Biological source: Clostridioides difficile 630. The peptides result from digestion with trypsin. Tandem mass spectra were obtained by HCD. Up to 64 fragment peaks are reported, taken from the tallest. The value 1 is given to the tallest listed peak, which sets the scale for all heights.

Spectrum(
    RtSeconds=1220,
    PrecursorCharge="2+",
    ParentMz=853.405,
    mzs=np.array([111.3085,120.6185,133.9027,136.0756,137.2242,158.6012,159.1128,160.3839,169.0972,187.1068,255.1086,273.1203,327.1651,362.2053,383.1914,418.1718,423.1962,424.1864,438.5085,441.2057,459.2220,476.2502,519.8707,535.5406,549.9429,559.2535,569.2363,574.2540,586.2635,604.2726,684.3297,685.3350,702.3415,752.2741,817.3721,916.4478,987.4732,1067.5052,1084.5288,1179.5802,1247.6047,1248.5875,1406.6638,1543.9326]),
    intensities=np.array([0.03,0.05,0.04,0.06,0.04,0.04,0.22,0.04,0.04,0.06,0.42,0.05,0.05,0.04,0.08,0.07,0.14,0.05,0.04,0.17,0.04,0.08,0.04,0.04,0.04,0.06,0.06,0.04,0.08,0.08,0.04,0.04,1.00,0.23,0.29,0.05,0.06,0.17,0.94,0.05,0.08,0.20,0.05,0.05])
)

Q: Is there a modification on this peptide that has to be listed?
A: Nope.

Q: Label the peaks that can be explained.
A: y3 +TNK (362.2053); y4 +N (476.2502); y6 +PE (702.3415); y7 +D (817.3721); y8 +V (916.4478); y9 +A (987.4732); y10 +P (1084.5288); y11 +Y (1247.6047); b2 +SV (187.1068); b5 +NGT (459.2220); y6-H2O (684.3297); y10-NH3 (1067.5052); b2-H2O (169.0972); b5-H2O (441.2057); b6-H2O (604.2726); a2 (159.1128); int(NGT-H2O) (255.1086); int(NGT) (273.1203); int(PAVD) (383.1914); Imm-Y (136.0756)

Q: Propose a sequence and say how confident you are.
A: SVNGTYPAVDPENTNK 0.99

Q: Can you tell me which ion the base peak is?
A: The signal at m/z 702.3415 is annotated y6: the last 6 residues (PENTNK), charge 1+.

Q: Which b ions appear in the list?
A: b2 and b5.